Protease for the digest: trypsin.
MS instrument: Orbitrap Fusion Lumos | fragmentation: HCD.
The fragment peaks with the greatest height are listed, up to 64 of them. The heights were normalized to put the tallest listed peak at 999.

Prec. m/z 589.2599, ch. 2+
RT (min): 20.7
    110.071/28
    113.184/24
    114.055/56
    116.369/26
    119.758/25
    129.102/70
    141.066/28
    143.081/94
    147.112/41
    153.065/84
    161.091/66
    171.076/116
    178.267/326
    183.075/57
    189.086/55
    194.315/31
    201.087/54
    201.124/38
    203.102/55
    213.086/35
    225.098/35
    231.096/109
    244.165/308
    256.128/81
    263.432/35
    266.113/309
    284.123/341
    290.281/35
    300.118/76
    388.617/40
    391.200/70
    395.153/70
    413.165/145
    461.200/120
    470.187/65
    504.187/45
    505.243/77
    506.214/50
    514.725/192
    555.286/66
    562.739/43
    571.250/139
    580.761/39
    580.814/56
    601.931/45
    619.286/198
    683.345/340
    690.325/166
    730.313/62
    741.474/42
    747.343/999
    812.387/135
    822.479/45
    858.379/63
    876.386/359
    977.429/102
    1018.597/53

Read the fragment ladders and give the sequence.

The 2+ precursor ion, m/z 589.2599, has neutral mass 1176.505 Da.

Beginning at water plus a proton (19.018), read the y ions from the C-terminus:
y1 147.112: +128.094 = K
y2 244.165: +97.053 = P
y3 391.200: +147.035 = M(+15.99)
y4 505.243: +114.043 = N
y5 619.286: +114.043 = N
y6 690.325: +71.039 = A
y7 747.343: +57.018 = G
y8 876.386: +129.043 = E
y9 977.429: +101.043 = T
The gap from the last y ion to the whole peptide (MH+) is 200.08, which corresponds to a gap consistent with A + E

b ladder, starting at 1.007 for a proton, read from the N-terminus:
b1 114.055: +113.048 = A with the terminal +42.01
b2 201.087: +87.032 = S

The peptide assignment is (+42.01)-ASTEGANNM(+15.99)PK, for which the calculated mass is 1176.508 Da.

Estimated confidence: 0.99
Fragment ions: {"y1+": 147.112, "y2+": 244.165, "y3+": 391.200, "y4+": 505.243, "y5+": 619.286, "y6+": 690.325, "y7+": 747.343, "y8+": 876.386, "y9+": 977.429, "b1+": 114.055, "b2+": 201.087, "y1-H2O+": 129.102, "y5-CH4SO+": 555.286, "y7-CH4SO+": 683.345, "y7-NH3+": 730.313, "y8-CH4SO+": 812.387, "y8-H2O+": 858.379, "b2-H2O+": 183.075, "b3-H2O+": 284.123, "b4-H2O+": 413.165, "b5-H2O+": 470.187, "int(ST-CO)": 161.091, "int(ST-H2O)": 171.076, "int(ST)": 189.086, "int(TE-CO)": 203.102, "int(TE-H2O)": 213.086, "int(TE)": 231.096}